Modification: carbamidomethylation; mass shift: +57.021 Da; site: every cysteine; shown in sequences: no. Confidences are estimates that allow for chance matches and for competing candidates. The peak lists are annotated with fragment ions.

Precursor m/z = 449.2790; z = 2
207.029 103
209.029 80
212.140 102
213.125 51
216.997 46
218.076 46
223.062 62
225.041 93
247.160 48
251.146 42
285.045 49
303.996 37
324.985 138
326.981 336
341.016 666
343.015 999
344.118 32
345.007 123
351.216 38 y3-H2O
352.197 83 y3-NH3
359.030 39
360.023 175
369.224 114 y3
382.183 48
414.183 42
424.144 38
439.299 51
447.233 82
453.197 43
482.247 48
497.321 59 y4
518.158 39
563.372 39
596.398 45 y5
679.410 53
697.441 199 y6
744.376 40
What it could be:
* TVTVKPPR 0.85
Modifications: none; Elemental formula: C40H72N12O11; Calculated monoisotopic mass: 896.5444 Da; Error: -1.0 ppm; Bonds covered: 4 of 7; From protein: Subtilisin-like protease SBT1.6 (SBT1.6, O49607); Protein positions: 700-707; Species: Arabidopsis thaliana; Neutral mass: 896.543 Da; Peptide ends: one end was not made by the enzyme; Order not fixed by the main ion series: T1-V2, P6-R8

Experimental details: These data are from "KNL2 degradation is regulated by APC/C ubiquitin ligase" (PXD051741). Sample: Arabidopsis thaliana. Conditions of this sample: extract: IgG bead affinity purification, in-gel tryptic digest. Enzyme: trypsin. Instrument used: maXis.